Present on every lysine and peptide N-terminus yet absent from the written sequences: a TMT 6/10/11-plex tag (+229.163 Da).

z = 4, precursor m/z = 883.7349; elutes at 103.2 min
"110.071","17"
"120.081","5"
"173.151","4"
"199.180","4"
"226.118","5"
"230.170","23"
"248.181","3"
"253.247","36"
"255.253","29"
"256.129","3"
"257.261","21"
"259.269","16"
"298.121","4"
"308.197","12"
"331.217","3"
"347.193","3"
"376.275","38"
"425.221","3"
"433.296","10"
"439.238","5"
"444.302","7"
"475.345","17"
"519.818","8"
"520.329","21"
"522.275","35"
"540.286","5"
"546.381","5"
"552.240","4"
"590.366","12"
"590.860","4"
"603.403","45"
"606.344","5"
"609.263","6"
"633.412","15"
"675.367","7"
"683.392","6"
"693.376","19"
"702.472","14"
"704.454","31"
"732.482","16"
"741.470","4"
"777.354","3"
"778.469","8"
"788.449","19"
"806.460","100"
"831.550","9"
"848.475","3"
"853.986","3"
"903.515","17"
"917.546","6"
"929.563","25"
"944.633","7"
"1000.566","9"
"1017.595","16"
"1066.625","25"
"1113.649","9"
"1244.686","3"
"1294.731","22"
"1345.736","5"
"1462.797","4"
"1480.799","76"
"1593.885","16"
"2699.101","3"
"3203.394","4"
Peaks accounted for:
376.28,y1+ +K
475.35,y2+ +V
546.38,y3+ +A
603.40,y4+ +G
702.47,y5+ +V
1017.60,y8+ +PSM
675.37,y12++
331.22,b1+ +T
606.34,b3+ +QF
693.38,b4+ +S
806.46,b5+ +L
903.52,b6+ +P
1000.57,b7+ +P
1113.65,b8+ +L
1244.69,b9+ +M
1345.74,b10+ +T
788.45,b5-H2O+
778.47,a5+
256.13,internal PGT
308.20,internal LPP
439.24,internal PPLM
540.29,internal PPLMT
120.08,Imm-F
230.17,whole tag
Proposed peptides:
#1 TQFSLPPLMTLILGEPGTGGSSTPSMVGAVK	high
Modified residues: only the fixed ones | Mass error: -0.8 ppm | Intensity explained: 43% | Bond coverage: 16 of 30 | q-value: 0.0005 | From protein: phosphomevalonate kinase (KIW84_052406, A0A9D4WS06) | Species: Pisum sativum | Measured neutral mass: 3530.910 Da

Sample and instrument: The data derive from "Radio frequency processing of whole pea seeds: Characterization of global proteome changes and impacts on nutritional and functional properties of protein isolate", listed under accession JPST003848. Sampled organism(s): Lathyrus oleraceus subsp. oleraceus. The protease used was trypsin. The instrument was Q Exactive.